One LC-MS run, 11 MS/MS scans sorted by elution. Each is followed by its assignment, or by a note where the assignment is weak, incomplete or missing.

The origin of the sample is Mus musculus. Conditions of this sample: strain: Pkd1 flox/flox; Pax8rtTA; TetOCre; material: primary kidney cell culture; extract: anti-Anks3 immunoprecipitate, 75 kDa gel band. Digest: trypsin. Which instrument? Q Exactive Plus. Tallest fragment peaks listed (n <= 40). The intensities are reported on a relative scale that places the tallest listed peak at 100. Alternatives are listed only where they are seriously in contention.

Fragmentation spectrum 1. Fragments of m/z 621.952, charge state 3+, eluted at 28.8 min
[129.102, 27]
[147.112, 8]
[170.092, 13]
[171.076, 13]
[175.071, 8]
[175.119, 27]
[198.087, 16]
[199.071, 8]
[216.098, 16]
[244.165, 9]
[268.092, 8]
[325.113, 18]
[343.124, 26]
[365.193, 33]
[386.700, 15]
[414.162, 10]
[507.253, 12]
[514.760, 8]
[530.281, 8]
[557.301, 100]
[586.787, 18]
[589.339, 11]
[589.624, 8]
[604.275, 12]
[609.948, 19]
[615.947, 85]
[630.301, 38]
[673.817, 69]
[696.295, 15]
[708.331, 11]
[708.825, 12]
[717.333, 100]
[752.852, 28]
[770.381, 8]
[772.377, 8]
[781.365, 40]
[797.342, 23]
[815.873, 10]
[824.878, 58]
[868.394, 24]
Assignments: 175.119: y1+ +R | 507.253: y5+ | 586.787: y11++ | 630.301: y12++ +S | 673.817: y13++ +S | 717.333: y14++ +S | 752.852: y15++ +A | 781.365: y16++ +G | 824.878: y17++ +S | 868.394: y18++ +S | 216.098: b2+ +QS | 708.331: y14-H2O++ | 708.825: y14-NH3++ | 815.873: y17-H2O++ | 198.087: b2-H2O+ | 199.071: b2-NH3+ | 343.124: b4-NH3+ | 414.162: b5-NH3+ | 615.947: parent-H2O+++ | 175.071: int. SS
Peptide matches:
* QSSGASSSSFSSSR(+14.02)ASSSR (80%)

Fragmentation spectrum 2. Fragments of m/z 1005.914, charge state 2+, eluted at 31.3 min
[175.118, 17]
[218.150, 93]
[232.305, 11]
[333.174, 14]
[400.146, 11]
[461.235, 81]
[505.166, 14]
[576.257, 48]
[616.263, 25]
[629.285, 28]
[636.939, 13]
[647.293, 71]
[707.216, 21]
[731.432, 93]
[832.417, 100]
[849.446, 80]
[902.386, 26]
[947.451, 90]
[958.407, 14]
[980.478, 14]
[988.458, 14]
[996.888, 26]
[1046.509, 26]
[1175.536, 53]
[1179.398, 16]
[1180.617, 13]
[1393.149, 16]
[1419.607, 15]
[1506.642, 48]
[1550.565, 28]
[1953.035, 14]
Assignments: no ion series assigned
Peptide matches: unidentified

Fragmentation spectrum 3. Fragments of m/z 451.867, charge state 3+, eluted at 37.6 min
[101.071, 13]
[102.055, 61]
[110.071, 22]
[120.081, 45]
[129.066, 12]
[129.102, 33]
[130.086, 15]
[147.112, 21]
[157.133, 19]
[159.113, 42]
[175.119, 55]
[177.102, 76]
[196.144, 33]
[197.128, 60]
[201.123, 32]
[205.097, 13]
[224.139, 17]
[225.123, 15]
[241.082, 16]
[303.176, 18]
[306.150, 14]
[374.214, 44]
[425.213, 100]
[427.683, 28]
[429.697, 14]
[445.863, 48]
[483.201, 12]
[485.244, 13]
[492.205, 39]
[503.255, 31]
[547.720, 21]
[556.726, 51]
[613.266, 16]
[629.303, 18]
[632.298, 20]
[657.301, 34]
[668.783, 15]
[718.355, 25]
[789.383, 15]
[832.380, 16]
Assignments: 175.119: y1+ +R | 303.176: y2+ +Q | 374.214: y3+ +A | 503.255: y4+ +E | 632.298: y5+ +E | 832.380: y7+ +AE | 492.205: y8++ +E(+21.98) | 556.726: y9++ +E | 613.266: y10++ +L | 485.244: y4-H2O+ | 483.201: y8-H2O++ | 547.720: y9-H2O++ | 224.139: b2-H2O+ | 225.123: b2-NH3+ | 101.071: a1+ | 445.863: parent-H2O+++ | 102.055: imm E
Peptide matches:
* QLEEAEEEAQR with a sodium ion in place of a proton (+21.982 Da); the site is not settled (90%)

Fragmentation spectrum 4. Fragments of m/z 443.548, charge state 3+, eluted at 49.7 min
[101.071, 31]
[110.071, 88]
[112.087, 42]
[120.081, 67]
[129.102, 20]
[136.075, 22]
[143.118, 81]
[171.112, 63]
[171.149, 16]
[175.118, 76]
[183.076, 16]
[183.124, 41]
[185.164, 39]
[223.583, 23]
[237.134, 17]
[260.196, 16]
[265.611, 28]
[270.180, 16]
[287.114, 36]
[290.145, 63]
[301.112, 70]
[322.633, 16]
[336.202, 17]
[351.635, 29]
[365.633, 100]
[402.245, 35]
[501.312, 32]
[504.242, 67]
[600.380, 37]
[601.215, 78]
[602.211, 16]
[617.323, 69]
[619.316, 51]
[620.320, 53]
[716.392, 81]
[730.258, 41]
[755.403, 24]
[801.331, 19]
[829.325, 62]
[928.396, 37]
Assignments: 175.118: y1+ +R | 402.245: y3+ +VQ | 501.312: y4+ +V | 600.380: y5+ +V | 237.134: b2+ +HV | 336.202: b3+ +V | 101.071: imm Q | 110.071: imm H | 112.087: imm R-NH3
Peptide matches:
* HVVPNEVVVQR with an iron(III) ion in place of three protons (+52.911 Da); the site is not settled (90%)

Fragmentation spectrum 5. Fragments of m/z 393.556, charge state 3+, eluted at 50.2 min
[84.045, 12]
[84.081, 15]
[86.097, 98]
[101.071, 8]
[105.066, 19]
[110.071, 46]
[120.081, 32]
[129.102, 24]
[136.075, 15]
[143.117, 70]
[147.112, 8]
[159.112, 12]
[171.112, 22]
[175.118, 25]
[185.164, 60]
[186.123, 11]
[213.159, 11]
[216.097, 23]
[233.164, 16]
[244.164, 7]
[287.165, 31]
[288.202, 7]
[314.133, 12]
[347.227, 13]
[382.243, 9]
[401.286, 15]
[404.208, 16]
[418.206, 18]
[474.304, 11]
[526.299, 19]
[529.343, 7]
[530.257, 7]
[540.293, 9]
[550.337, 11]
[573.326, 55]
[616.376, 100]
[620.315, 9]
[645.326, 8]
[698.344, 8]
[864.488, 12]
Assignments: 382.243: y3+ +HLL | 550.337: y5+ +PA | 864.488: y8+ +GKE | 540.293: y10++ +SQ | 159.112: a2+ | 84.045: imm E-H2O | 84.081: imm K-NH3 | 86.097: imm L/I | 101.071: imm Q | 110.071: imm H
Peptide matches:
* VSQGKEPAHLL (65%)

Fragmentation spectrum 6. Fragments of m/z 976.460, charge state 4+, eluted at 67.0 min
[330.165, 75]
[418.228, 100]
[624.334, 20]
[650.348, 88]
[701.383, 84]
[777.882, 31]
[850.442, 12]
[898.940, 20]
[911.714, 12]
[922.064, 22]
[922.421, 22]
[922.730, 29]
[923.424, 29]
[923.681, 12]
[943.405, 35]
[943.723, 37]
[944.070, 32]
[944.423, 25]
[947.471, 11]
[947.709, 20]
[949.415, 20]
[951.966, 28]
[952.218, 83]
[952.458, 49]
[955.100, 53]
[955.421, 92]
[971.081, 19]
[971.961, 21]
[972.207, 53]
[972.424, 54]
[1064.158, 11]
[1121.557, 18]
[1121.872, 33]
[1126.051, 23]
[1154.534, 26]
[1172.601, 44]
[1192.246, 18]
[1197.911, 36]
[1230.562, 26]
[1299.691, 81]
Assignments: 418.228: y4+ | 701.383: y7+ +PSV | 1299.691: y13+ | 650.348: y13++ | 1126.051: y22++ | 1064.158: y30+++ | 330.165: b3+ +TID | 850.442: b9+ | 947.471: y19-NH3++ | 624.334: b7-H2O+ | 777.882: b16-H3PO4++ | 951.966: parent-H3PO4++++ | 971.961: parent-H2O++++ | 972.207: parent-NH3++++ | 952.218: parent-H3PO4++++ M+1
Peptide matches:
* TIDLGAAAHYTGDKAS(+79.97)PDQNASTHTPQSSAKPSVPSSK (45%)
* TIDLGAAAHYT(+79.97)GDKASPDQNASTHTPQSSAKPSVPSSK (10%)

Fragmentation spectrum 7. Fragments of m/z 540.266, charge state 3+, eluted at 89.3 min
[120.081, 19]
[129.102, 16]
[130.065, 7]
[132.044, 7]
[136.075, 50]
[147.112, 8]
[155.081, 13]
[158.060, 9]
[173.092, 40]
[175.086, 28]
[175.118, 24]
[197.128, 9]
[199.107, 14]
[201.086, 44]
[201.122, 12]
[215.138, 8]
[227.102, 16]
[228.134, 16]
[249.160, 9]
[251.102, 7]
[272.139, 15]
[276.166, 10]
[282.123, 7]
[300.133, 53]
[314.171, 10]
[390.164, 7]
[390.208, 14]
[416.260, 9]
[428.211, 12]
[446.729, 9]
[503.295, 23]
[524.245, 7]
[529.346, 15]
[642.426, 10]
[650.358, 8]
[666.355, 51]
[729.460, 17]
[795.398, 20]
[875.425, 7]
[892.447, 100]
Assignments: 175.118: y1+ +R | 276.166: y2+ +T | 390.208: y3+ +N | 503.295: y4+ +I | 666.355: y5+ +Y | 795.398: y6+ +E | 892.447: y7+ +P | 446.729: y7++ | 201.086: b2+ +AE | 314.171: b3+ +L | 428.211: b4+ +N | 875.425: y7-NH3+ | 173.092: a2+ | 199.107: int. PE-CO | 227.102: int. PE | 228.134: int. LN | 272.139: int. PW(+15.99)-CO | 300.133: int. PW(+15.99) | 390.164: int. PEY | 136.075: imm Y
Peptide matches:
* AELNPW(+15.99)PEYINTR (70%)

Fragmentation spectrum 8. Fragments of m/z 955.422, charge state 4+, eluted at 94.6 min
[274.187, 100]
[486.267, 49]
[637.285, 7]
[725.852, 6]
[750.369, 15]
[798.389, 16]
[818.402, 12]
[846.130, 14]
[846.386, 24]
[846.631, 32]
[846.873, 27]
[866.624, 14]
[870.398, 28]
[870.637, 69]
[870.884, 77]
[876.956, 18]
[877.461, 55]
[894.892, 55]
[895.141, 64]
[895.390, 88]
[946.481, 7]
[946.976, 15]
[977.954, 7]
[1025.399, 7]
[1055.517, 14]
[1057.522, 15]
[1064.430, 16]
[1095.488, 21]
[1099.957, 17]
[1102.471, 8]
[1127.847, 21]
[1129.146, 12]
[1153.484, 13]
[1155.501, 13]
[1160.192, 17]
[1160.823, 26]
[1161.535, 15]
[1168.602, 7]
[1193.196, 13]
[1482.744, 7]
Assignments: 274.187: y2+ +VR | 486.267: y4+ +PD | 1025.399: y8+ | 1153.484: y9+ +K | 725.852: y12++ +ALL | 894.892: y31++++ | 750.369: b7+ | 1055.517: y9-H3PO4+ | 1168.602: y10-H3PO4+ | 977.954: y17-H3PO4++ | 637.285: int. PPPSEE | 895.141: y31++++ M+1 | 895.390: y31++++ M+2
Peptide matches:
* ELPPPSEEIKTGEDEDEEDNDALLKENES(+79.97)PDVR (85%)

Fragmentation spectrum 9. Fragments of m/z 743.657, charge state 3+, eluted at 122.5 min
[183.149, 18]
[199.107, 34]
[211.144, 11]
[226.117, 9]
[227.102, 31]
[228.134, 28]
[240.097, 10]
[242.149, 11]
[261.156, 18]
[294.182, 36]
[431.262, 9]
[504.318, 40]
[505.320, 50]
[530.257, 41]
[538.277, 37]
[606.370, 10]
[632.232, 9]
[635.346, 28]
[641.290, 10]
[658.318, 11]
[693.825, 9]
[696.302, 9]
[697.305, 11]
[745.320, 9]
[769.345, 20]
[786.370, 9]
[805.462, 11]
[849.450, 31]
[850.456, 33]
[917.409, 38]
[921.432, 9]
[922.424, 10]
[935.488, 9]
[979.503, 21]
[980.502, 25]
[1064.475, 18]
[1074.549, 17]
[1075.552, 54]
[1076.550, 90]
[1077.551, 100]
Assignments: no ion series assigned
Peptide matches: no reliable match

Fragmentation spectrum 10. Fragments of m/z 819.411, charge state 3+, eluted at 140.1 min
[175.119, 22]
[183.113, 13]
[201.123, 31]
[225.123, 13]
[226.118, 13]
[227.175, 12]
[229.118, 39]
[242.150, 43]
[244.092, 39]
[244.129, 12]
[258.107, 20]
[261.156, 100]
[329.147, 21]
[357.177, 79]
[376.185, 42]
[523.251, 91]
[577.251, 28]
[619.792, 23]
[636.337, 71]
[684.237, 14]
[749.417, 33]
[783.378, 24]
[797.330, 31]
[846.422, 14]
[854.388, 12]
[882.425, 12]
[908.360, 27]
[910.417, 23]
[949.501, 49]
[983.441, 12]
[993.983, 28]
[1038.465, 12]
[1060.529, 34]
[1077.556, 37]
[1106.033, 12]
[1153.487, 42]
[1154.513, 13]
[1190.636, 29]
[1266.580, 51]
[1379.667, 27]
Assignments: 261.156: y2+ +NK | 376.185: y3+ +D | 523.251: y4+ +F | 636.337: y5+ +I | 749.417: y6+ +L | 949.501: y8+ +EA | 1077.556: y9+ +Q | 1190.636: y10+ +I | 993.983: y16++ | 229.118: b2+ +ID | 357.177: b3+ +Q | 1153.487: b9+ | 577.251: b9++ | 1266.580: b10+ +L | 1379.667: b11+ +I | 244.129: y2-NH3+ | 1060.529: y9-NH3+ | 1106.033: y18-NH3++ | 201.123: a2+ | 227.175: int. LI | 242.150: int. QL | 244.092: int. DQ | 258.107: int. QE | 329.147: int. QEA
Peptide matches:
* IDQLEC(+57.02)D(+14.02)HQLIQEALIFDNK (50%)
* IDQLE(+14.02)C(+57.02)DHQLIQEALIFDNK (40%)

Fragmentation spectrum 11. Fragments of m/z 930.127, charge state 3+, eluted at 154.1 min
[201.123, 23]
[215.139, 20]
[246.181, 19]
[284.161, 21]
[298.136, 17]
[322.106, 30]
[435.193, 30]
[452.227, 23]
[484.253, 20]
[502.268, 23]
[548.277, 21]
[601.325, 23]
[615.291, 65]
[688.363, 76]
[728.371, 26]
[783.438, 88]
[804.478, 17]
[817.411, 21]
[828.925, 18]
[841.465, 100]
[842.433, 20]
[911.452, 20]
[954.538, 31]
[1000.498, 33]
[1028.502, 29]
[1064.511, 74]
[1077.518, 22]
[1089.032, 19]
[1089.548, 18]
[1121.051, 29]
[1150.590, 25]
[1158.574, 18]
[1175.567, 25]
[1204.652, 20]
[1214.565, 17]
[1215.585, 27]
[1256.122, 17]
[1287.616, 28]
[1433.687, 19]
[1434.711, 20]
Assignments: 601.325: y5+ | 688.363: y6+ +S | 817.411: y7+ +E | 1077.518: y9+ +M(+15.99)L | 1214.565: y10+ +H | 828.925: y14++ | 1064.511: y18++ | 1121.051: y19++ +L | 1287.616: y22++ +GM(+31.99)L | 215.139: b2+ +IT | 435.193: b4+ +GM(+31.99) | 548.277: b5+ +L | 1150.590: y10-CH4SO+ | 1000.498: b9-H2O+ | 322.106: int. TGM(+31.99)
Peptide matches:
* ITGM(+31.99)LLEIDNSELLHM(+15.99)LESPESLR (40%)